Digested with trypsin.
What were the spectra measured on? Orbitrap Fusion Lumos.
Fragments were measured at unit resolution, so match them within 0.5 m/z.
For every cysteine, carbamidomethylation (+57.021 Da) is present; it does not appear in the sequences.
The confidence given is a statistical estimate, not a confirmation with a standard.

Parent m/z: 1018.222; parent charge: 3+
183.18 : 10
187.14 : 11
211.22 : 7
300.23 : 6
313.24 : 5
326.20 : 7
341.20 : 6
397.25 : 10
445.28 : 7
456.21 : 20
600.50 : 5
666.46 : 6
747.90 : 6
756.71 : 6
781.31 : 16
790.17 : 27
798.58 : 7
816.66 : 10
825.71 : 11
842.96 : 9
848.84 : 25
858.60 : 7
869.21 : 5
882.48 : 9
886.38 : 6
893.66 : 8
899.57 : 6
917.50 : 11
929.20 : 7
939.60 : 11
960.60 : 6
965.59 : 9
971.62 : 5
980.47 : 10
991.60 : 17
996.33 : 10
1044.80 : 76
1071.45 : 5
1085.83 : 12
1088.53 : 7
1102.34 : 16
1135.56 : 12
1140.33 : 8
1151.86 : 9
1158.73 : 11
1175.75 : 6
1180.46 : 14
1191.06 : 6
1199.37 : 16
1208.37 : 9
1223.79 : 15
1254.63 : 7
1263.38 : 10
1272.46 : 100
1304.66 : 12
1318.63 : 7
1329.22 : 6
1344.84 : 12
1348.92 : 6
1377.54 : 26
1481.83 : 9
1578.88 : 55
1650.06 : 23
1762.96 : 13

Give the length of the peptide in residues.
It contains 30 residues.

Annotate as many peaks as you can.
y4 = 445.28, y8 = 917.50, y11 +AGI = 1158.73, y13 +AD = 1344.84, y14 +H = 1481.83, y15 +P = 1578.88, y15^2 = 790.17, y16 +A = 1650.06, y16^2 = 825.71, y17 +I = 1762.96, y17^2 = 882.48, y18^2 +D = 939.60, y19^2 +I = 996.33, y20^2 +P = 1044.80, y21^2 +D = 1102.34, y22^2 +V = 1151.86, y23^2 +G = 1180.46, y24^2 +S = 1223.79, y25^2 +P = 1272.46, y25^3 = 848.84, y26^3 +L = 886.38, y27^2 +P = 1377.54, b2 +SV = 187.14, b3 +I = 300.23, b4 +P = 397.25, b10 = 965.59, b12 +PI = 1175.75, b26^2 = 1304.66, y7-H2O = 798.58, y8-H2O = 899.57, y25-H2O^2 = 1263.38, a7 = 666.46, y7 or y16-H2O^2 = 816.66

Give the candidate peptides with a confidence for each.
SVIPLPSGVDPIDIAPHADAGITAYHAVKK
Match probability: 99%

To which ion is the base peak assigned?
Identity of m/z 1272.46: y25^2 - the last 25 residues (PSGVDPIDIAPHADAGITAYHAVKK), charge 2+.